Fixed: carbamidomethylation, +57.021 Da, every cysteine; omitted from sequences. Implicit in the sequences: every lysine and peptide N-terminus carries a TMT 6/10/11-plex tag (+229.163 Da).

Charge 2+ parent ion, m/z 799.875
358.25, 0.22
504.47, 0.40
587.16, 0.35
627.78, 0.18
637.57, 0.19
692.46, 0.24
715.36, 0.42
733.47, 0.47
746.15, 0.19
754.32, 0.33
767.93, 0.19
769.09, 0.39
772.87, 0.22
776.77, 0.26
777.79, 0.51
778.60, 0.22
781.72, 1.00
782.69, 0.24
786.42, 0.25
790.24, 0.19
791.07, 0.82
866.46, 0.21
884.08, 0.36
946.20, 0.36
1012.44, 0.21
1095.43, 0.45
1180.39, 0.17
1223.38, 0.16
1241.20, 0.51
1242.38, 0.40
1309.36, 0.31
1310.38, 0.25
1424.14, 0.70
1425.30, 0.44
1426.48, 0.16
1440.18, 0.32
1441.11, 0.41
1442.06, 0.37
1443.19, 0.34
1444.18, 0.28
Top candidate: QTQQACFSEDR
How sure: 0.99
Modifications: only the fixed ones
Intensity explained: 33%
Cleavages seen: 7 of 10
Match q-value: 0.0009
Source protein: Ankyrin repeat and LEM domain-containing protein 2 (Ankle2, Q6P1H6)
Position in protein: 149-159
Species: Mus musculus
Neutral mass: 1597.735 Da
Order not shown by the fragments: T2-Q3, F7-S8, D10-R11
Fragment ions:
358.25, 0.22 <unknown>
504.47, 0.40 <unknown>
587.16, 0.35 <b3>
627.78, 0.18 <unknown>
637.57, 0.19 <unknown>
692.46, 0.24 <unknown>
715.36, 0.42 <b4>
733.47, 0.47 <unknown>
746.15, 0.19 <unknown>
754.32, 0.33 <unknown>
767.93, 0.19 <unknown>
769.09, 0.39 <unknown>
772.87, 0.22 <unknown>
776.77, 0.26 <unknown>
777.79, 0.51 <unknown>
778.60, 0.22 <unknown>
781.72, 1.00 <unknown>
782.69, 0.24 <unknown>
786.42, 0.25 <b5>
790.24, 0.19 <unknown>
791.07, 0.82 <parent-H2O++>
866.46, 0.21 <unknown>
884.08, 0.36 <y7>
946.20, 0.36 <b6>
1012.44, 0.21 <y8>
1095.43, 0.45 <unknown>
1180.39, 0.17 <b8>
1223.38, 0.16 <y10-H2O>
1241.20, 0.51 <y10>
1242.38, 0.40 <y10 isotope>
1309.36, 0.31 <b9>
1310.38, 0.25 <b9 isotope>
1424.14, 0.70 <unknown>
1425.30, 0.44 <unknown>
1426.48, 0.16 <unknown>
1440.18, 0.32 <unknown>
1441.11, 0.41 <unknown>
1442.06, 0.37 <unknown>
1443.19, 0.34 <unknown>
1444.18, 0.28 <unknown>

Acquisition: Species in the dataset: Homo sapiens and Mus musculus. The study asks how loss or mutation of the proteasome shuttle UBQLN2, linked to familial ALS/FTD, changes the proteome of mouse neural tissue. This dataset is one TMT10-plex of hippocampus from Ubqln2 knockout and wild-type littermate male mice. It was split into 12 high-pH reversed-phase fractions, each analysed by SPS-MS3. The enzyme used for digestion was trypsin. Fragmentation = CID. MS2 resolution: low (0.5 m/z tolerance).